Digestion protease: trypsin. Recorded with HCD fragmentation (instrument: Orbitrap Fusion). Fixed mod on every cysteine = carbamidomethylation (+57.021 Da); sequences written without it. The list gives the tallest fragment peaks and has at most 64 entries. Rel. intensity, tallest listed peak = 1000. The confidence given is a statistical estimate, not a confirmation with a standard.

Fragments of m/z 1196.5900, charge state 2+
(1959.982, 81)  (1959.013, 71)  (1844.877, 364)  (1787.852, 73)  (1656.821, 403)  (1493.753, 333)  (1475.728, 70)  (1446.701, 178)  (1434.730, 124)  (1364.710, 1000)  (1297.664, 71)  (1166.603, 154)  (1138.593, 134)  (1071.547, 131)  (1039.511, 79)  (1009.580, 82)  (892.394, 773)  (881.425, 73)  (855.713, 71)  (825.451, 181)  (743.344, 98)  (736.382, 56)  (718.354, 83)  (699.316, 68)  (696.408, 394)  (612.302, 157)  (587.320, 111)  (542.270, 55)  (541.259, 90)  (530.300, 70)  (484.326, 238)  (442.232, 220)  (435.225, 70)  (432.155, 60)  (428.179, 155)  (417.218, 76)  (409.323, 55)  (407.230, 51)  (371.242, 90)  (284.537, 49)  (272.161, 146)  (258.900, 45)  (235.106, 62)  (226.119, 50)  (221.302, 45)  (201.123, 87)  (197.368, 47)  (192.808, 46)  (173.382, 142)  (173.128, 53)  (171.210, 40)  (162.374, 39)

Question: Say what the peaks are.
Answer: 371.242: y3 +PVR, 484.326: y4 +L, 696.408: y6 +PD, 825.451: y7 +E, 1009.580: y9 +AI, 1364.710: y12 +PEE, 1493.753: y13 +E, 1656.821: y14 +Y, 1787.852: y15 +M, 1844.877: y16 +G, 201.123: b2 +TV, 272.161: b3 +A, 435.225: b4 +Y, 736.382: b7 +LGM, 1475.728: y13-H2O, 417.218: b4-H2O, 530.300: b5-H2O, 587.320: b6-H2O, 718.354: b7-H2O, 881.425: b8-H2O, 173.128: a2, 407.230: a4

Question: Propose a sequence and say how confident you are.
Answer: TVAYLGMYEPEEAIEPDLPVR - 99%

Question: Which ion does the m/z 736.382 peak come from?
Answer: The ion at m/z 736.382 is b7, corresponding to the first 7 residues (TVAYLGM), charge 1+.